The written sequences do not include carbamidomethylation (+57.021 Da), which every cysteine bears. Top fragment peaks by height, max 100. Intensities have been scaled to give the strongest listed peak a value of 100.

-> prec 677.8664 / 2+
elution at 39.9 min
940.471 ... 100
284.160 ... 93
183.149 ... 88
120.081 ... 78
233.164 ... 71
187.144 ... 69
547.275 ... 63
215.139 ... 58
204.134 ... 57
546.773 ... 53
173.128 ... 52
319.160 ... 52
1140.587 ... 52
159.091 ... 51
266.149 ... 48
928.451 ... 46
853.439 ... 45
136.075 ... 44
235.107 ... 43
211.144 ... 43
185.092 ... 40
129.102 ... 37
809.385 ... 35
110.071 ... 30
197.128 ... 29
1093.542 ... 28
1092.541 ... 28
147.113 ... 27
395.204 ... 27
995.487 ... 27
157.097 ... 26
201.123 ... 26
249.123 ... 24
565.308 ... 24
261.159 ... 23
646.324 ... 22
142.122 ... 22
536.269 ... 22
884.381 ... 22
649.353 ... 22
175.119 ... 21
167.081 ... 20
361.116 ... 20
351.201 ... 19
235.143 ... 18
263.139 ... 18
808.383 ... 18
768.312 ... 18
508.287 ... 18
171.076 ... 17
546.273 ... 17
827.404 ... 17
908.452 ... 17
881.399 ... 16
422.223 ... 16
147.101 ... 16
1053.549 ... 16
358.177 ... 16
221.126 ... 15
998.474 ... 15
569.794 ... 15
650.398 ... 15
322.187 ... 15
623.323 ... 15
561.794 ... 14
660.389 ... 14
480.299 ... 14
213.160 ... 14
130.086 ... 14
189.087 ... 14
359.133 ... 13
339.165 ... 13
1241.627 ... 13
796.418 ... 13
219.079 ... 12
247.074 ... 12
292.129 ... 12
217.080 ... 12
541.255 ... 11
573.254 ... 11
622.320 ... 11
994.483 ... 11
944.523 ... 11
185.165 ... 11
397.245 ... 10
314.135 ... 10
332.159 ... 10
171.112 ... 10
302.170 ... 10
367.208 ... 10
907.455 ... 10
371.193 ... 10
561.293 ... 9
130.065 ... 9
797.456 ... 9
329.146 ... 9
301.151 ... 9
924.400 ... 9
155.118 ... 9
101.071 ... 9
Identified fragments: 147.113 = y_1 | 422.223 = y_4 | 536.269 = y_5 | 649.353 = y_6 | 796.418 = y_7 | 853.439 = y_8 | 940.471 = y_9 | 1053.549 = y_10 | 1140.587 = y_11 | 1241.627 = y_12 | 215.139 = b_2 | 302.170 = b_3 | 129.102 = y_1-H2O | 130.086 = y_1-NH3 | 561.794 = y_11-H2O++ | 197.128 = b_2-H2O | 284.160 = b_3-H2O | 397.245 = b_4-H2O | 187.144 = a_2 | 292.129 = internal SGF | 120.081 = F immonium
ID: ITSISGFLNSSTK (99%)
Monoisotopic mass: 1353.7140 Da
Error: +3.1 ppm
Intensity explained: 29%
Cleavages seen: 10 of 12
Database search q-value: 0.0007

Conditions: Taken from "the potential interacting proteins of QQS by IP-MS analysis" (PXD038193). The sample was sourced from Arabidopsis thaliana. Proteins were proteolysed with trypsin. Instrument = LTQ; fragmentation = HCD.